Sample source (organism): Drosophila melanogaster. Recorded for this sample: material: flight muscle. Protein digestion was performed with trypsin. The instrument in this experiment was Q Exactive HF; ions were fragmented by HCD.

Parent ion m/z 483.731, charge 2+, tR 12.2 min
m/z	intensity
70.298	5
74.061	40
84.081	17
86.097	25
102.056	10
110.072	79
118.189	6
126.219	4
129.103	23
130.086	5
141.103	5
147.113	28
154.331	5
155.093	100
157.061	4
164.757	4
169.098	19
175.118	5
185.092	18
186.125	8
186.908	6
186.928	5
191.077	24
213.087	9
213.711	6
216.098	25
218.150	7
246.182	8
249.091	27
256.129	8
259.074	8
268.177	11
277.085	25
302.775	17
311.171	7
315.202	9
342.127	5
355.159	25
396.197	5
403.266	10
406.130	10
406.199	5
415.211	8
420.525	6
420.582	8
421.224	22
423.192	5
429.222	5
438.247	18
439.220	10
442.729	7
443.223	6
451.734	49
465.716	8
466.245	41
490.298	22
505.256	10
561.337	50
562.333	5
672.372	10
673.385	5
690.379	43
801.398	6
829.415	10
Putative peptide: M[Oxidation]EEASK[Carbamidomethyl]AK, very likely, 90%
Elemental formula: C38H67N11O16S; Theoretical neutral mass: 965.4488 Da; Intensity explained: 35%; Observed mass: 965.447 Da; Order not fixed by the main ion series: M1-E2
Peak assignments: y1 = 147.113; y2 = 218.150; y3 = 403.266; y4 = 490.298; y5 = 561.337; y6 = 690.379; b2 = 277.085; b3 = 406.130; y1-H2O = 129.103; y1-NH3 = 130.086; y6-H2O = 672.372; b2-CH4SO = 213.087; b2-H2O = 259.074; b3-CH4SO = 342.127; a2 = 249.091; prec-CH4SO²⁺ = 451.734; imm K-NH3 = 84.081; imm E = 102.056